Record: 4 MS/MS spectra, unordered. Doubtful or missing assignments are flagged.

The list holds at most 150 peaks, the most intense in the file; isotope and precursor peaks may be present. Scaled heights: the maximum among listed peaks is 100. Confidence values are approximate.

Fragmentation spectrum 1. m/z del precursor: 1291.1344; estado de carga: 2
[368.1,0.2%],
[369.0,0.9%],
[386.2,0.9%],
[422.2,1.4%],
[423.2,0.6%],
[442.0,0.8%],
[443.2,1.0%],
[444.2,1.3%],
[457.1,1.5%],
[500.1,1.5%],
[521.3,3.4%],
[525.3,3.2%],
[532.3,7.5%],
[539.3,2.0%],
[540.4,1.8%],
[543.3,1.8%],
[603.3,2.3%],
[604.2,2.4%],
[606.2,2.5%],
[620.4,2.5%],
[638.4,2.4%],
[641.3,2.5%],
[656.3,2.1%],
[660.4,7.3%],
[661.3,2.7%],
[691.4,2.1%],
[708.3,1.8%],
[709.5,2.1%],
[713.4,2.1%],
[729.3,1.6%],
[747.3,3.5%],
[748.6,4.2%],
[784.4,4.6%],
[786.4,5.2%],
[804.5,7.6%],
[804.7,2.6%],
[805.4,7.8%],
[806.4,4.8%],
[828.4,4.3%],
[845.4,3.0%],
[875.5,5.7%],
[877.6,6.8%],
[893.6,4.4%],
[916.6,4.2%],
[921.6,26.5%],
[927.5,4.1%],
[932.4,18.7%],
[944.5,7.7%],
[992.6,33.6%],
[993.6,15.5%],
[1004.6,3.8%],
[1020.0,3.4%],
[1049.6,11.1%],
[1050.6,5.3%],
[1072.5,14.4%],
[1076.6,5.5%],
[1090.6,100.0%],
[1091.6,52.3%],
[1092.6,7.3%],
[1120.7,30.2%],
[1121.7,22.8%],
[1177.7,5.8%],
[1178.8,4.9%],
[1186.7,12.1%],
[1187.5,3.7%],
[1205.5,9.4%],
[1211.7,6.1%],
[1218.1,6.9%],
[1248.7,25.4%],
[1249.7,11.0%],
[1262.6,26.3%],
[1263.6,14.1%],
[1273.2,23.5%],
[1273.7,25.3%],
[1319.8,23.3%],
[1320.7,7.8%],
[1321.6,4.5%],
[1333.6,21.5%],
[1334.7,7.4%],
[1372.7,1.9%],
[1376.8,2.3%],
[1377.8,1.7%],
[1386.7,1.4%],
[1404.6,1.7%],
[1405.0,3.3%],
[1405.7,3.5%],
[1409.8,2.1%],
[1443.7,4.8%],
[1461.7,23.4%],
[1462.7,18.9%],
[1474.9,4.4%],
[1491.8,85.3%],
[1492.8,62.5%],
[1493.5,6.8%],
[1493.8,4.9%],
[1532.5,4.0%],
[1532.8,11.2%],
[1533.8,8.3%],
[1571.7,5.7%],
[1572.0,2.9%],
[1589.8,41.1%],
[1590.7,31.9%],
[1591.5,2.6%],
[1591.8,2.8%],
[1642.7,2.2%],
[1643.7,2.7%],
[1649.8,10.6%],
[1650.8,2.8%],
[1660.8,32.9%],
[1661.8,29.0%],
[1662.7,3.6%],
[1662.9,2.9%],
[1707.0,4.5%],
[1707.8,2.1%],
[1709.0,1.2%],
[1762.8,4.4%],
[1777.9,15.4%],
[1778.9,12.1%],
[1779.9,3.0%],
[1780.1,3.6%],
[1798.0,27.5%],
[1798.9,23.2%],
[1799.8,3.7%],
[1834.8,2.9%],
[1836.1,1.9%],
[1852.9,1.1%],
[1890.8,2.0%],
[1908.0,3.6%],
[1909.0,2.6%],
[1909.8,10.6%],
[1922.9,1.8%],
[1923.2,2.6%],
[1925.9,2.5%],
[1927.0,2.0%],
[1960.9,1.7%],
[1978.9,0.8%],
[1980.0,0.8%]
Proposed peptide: AAVSTLLQHAGAGAAGDGTGAGSGAGEQAK
How sure: near certain
Modified residues: none | Chemical formula: C105H173N35O41 | Mass error: +0.6 ppm | Explained intensity: 79% | Stretches of unproven order: A1-T5, G18-T19, G26-K30
Fragment ions: 532.3 is y5, 603.3 is y6, 660.4 is y7, 747.3 is y8, 804.5 is y9, 875.5 is y10, 932.4 is y11, 1090.6 is y13, 1205.5 is y14, 1262.6 is y15, 1333.6 is y16, 1461.7 is y18, 1532.8 is y19, 1589.8 is y20, 1660.8 is y21, 1798.0 is y22, 1925.9 is y23, 1020.0 is y24++, 1076.6 is y25++, 656.3 is b7, 784.4 is b8, 921.6 is b9, 992.6 is b10, 1049.6 is b11, 1120.7 is b12, 1177.7 is b13, 1248.7 is b14, 1319.8 is b15, 1376.8 is b16, 1491.8 is b17, 1649.8 is b19, 1707.0 is b20, 1777.9 is b21, 1834.8 is b22, 1072.5 is y13-H2O, 1443.7 is y18-H2O, 1571.7 is y20-H2O, 1642.7 is y21-H2O, 1643.7 is y21-NH3, 1908.0 is y23-H2O, 525.3 is b6-H2O, 638.4 is b7-H2O, 893.6 is a9, 661.3 is y7 iso1, 993.6 is b10 iso1, 1050.6 is b11 iso1, 1091.6 is y13 iso1, 1121.7 is b12 iso1, 1178.8 is b13 iso1, 1249.7 is b14 iso1, 1263.6 is y15 iso1, 1320.7 is b15 iso1, 1334.7 is y16 iso1, 1377.8 is b16 iso1, 1462.7 is y18 iso1, 1492.8 is b17 iso1, 1533.8 is y19 iso1, 1590.7 is y20 iso1, 1650.8 is b19 iso1, 1661.8 is y21 iso1, 1707.8 is b20 iso1, 1778.9 is b21 iso1, 1798.9 is y22 iso1, 1927.0 is y23 iso1

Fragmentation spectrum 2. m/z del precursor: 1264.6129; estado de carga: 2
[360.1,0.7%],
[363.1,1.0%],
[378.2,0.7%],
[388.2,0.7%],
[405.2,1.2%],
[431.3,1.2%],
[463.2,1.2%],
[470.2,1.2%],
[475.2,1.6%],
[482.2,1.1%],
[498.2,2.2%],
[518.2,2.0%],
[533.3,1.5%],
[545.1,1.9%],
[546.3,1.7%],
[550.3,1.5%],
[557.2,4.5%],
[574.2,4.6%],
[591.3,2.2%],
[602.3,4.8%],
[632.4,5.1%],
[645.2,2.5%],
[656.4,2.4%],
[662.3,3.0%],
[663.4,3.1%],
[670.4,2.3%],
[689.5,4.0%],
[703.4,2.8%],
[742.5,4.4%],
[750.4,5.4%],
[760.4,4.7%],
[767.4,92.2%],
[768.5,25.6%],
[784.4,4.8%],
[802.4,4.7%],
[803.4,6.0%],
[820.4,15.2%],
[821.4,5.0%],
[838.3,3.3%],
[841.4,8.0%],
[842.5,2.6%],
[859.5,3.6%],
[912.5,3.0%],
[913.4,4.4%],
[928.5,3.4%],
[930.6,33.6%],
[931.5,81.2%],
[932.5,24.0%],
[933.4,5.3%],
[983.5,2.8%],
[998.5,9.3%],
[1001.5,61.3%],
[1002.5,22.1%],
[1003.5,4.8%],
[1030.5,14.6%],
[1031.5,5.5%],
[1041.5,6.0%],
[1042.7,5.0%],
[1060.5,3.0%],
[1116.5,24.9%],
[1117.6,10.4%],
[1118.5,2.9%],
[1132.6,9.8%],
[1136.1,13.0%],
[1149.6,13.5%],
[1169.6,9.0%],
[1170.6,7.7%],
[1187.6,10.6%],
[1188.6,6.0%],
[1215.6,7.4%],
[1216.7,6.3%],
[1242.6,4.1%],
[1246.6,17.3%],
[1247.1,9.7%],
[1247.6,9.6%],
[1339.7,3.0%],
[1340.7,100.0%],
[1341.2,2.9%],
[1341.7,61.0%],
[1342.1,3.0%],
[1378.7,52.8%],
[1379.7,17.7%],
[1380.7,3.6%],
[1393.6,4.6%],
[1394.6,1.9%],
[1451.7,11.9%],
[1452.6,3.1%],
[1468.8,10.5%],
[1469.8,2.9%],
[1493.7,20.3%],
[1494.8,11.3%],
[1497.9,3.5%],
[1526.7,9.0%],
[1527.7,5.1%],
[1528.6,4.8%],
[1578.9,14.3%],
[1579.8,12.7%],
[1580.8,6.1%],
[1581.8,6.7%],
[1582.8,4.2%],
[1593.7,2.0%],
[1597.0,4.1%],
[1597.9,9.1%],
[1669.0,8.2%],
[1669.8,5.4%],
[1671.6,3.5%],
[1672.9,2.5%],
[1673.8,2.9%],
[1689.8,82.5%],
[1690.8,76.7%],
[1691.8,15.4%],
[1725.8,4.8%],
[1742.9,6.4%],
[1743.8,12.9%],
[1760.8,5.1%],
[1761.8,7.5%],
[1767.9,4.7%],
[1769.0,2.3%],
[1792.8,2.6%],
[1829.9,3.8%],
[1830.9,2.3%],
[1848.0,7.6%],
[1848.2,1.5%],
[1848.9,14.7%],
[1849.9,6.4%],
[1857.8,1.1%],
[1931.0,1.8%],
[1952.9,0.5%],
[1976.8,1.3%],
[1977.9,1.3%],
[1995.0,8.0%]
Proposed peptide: FGVTQFGTPVDYVDAYPLGHSTR via the M+1 peak
How sure: near certain
Modified residues: none | Chemical formula: C116H167N29O35 | Explained intensity: 51% | Stretches of unproven order: F1-T4, G7-T8, P9-V10, G19-R23
Fragment ions: 557.2 is y5, 670.4 is y6, 767.4 is y7, 930.6 is y8, 1001.5 is y9, 1116.5 is y10, 1215.6 is y11, 1378.7 is y12, 1493.7 is y13, 1689.8 is y15, 1848.0 is y17, 1995.0 is y18, 998.5 is y18++, 405.2 is b4, 533.3 is b5, 838.3 is b8, 1149.6 is b11, 1526.7 is b14, 1597.9 is b15, 1760.8 is b16, 750.4 is y7-NH3, 912.5 is y8-H2O, 913.4 is y8-NH3, 983.5 is y9-H2O, 1672.9 is y15-NH3, 662.3 is b6-H2O, 663.4 is b6-NH3, 820.4 is b8-H2O, 1132.6 is b11-NH3, 1393.6 is b13-H2O, 1742.9 is b16-H2O, 1743.8 is b16-NH3, 1952.9 is b18-H2O, 768.5 is y7 iso1, 1002.5 is y9 iso1, 1117.6 is y10 iso1, 1216.7 is y11 iso1, 1379.7 is y12 iso1, 1494.8 is y13 iso1, 1527.7 is b14 iso1, 1673.8 is y15-NH3 iso1, 1690.8 is y15 iso1

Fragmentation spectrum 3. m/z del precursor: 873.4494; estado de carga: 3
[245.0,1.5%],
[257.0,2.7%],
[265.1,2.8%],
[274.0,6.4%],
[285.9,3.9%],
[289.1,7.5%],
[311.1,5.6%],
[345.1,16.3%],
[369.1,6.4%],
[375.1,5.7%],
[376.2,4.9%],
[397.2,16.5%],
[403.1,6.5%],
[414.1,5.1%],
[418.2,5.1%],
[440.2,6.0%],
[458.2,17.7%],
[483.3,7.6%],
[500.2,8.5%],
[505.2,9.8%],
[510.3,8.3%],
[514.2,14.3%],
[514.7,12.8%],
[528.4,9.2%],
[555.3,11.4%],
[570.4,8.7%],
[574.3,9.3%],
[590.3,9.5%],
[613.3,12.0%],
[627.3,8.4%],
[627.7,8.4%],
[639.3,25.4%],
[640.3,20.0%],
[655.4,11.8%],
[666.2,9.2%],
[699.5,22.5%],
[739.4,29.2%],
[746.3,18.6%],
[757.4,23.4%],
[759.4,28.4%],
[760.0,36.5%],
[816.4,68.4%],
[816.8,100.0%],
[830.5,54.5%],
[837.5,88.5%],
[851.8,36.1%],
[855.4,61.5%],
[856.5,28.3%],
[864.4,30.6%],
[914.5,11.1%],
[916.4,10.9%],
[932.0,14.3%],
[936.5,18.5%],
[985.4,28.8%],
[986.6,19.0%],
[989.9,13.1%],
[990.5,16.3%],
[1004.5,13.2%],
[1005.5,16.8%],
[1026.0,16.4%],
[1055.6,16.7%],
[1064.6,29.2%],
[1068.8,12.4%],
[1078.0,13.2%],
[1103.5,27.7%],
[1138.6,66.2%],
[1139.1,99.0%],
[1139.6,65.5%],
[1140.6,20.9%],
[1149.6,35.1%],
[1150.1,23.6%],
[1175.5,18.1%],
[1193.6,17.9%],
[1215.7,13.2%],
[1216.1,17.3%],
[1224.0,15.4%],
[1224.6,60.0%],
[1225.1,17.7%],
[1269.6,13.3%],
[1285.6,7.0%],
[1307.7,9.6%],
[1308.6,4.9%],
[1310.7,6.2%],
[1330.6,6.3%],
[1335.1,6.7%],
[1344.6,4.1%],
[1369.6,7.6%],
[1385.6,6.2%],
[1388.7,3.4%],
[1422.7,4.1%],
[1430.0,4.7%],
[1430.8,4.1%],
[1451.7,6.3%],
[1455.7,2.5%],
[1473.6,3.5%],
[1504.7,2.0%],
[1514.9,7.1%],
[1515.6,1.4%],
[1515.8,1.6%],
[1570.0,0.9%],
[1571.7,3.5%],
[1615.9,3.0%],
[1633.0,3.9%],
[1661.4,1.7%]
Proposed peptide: AVPVREDM(ox)APDLNEQVVVELYSK via the M+1 peak
How sure: very likely
Modified residues: oxidation on M8 | Chemical formula: C114H185N29O39S | Explained intensity: 25% | Stretches of unproven order: A1-V2, P3-M8, P10-L12, Y21-K23
Fragment ions: 397.2 is y3, 510.3 is y4, 639.3 is y5, 837.5 is y7, 936.5 is y8, 1064.6 is y9, 1193.6 is y10, 1307.7 is y11, 1633.0 is y14, 1224.0 is y21++, 914.5 is b8, 985.4 is b9, 1310.7 is b12, 990.5 is b18++, 1615.9 is y14-NH3, 505.2 is b5-H2O, 590.3 is b11-H2O++, 739.4 is a7, 816.4 is y21+++ or y14++, 1175.5 is y20++ or y10-H2O, 986.6 is b9 iso1, 1308.6 is y11 iso1

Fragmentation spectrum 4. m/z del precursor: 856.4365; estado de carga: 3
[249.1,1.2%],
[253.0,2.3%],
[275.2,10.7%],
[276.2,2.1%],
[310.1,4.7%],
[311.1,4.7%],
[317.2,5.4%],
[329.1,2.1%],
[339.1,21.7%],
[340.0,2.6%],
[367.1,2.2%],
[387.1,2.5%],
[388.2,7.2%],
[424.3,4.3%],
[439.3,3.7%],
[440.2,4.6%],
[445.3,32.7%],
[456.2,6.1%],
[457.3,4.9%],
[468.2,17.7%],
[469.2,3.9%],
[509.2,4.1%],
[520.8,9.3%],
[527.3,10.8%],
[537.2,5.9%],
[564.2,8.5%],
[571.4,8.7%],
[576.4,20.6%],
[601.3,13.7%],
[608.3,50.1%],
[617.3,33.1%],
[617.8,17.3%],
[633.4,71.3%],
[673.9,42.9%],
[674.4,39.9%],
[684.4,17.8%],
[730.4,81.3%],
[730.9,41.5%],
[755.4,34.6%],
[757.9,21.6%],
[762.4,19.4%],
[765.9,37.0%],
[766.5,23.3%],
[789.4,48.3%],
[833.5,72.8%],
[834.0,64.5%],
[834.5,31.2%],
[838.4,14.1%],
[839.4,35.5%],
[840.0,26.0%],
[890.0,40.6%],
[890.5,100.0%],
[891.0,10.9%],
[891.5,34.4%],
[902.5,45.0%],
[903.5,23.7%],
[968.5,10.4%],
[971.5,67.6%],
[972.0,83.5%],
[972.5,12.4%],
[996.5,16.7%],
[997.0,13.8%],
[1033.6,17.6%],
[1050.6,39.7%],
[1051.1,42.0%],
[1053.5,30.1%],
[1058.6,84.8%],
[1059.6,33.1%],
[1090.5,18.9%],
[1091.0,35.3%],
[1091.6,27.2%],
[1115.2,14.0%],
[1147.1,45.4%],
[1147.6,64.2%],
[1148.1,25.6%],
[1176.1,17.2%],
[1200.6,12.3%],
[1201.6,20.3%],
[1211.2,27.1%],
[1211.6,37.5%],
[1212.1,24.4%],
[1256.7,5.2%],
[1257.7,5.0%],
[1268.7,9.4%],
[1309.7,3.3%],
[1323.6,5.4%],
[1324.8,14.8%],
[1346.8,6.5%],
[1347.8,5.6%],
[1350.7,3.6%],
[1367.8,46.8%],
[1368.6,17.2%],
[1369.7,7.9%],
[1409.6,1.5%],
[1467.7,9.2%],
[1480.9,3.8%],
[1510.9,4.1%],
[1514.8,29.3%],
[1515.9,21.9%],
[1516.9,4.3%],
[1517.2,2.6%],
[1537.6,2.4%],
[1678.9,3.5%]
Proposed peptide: AN(-nh3)GLESAYIRPLVFYGAEGMGLGAK
How sure: likely
Fragment ions: 275.2 is y3, 388.2 is y4, 445.3 is y5, 576.4 is y6, 633.4 is y7, 317.2 is y7++, 762.4 is y8, 833.5 is y9, 890.5 is y10, 1053.5 is y11, 1200.6 is y12, 755.4 is y15++, 890.0 is y17++, 971.5 is y18++, 1050.6 is y20++, 1115.2 is y21++, 339.1 is b4, 468.2 is b5, 789.4 is b8, 902.5 is b9, 1058.6 is b10, 1268.7 is b12, 1367.8 is b13, 684.4 is b13++, 1514.8 is b14, 757.9 is b14++, 839.4 is b15++, 968.5 is b18++, 996.5 is b19++, 1090.5 is b21++, 1147.1 is b22++, 1211.2 is b24++, 537.2 is b6-H2O, 608.3 is b7-H2O, 1350.7 is b13-NH3, 440.2 is a5, 527.3 is a6 or y11++, 469.2 is b5 iso1, 1059.6 is b10 iso1, 1368.6 is b13 iso1, 1515.9 is b14 iso1

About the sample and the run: The sample: organism: Sulfobacillus thermosulfidooxidans; strain: DSM 9293; genome: GCF_900176145.1; material: planktonic cells. The sample was digested using trypsin. The data come from LTQ Orbitrap Elite. Low-resolution MS/MS; allow 0.5 m/z on fragment masses.